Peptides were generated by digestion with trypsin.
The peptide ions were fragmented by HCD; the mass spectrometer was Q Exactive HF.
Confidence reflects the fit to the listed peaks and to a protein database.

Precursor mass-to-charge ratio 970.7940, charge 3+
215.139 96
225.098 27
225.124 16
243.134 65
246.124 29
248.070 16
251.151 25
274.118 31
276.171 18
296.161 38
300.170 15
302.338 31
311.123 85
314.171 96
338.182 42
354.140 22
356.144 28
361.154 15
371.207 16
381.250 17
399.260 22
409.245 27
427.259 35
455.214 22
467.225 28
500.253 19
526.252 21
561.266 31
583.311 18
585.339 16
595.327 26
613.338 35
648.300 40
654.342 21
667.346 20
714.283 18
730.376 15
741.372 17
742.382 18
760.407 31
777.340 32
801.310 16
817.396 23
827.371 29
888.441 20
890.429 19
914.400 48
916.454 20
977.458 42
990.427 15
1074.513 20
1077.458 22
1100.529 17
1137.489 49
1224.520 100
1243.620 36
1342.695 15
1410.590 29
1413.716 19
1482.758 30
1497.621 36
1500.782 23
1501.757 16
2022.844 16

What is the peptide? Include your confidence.
  EIALWFKPEEVASWSC[+57.0215]SLESHIYE	secure, 99%

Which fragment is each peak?
  311.12 y2
  561.27 y4
  648.30 y5
  777.34 y6
  890.43 y7
  977.46 y8
  1137.49 y9
  1224.52 y10
  1410.59 y11
  1497.62 y12
  2022.84 y17
  243.13 b2
  314.17 b3
  427.26 b4
  613.34 b5
  760.41 b6
  1243.62 b10
  1342.70 b11
  1413.72 b12
  1500.78 b13
  225.12 b2-H2O
  296.16 b3-H2O
  409.25 b4-H2O
  595.33 b5-H2O
  742.38 b6-H2O
  1482.76 b13-H2O
  215.14 a2
  399.26 a4
  585.34 a5
  225.10 internal SH
  246.12 internal SW-CO
  248.07 internal SC[+57.0215]
  251.15 internal HI
  274.12 internal SW
  276.17 internal FK
  300.17 internal LW
  338.18 internal SHI
  354.14 internal ESH
  356.14 internal PEE
  361.15 internal SWS
  371.21 internal ALW
  455.21 internal PEEV
  467.23 internal LESH
  526.25 internal PEEVA

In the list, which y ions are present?
y2, y4, y5, y6, y7, y8, y9, y10, y11, y12 and y17.

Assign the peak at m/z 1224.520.
m/z 1224.520 is identified as y10, representing the last 10 residues (SCSLESHIYE), charge 1+.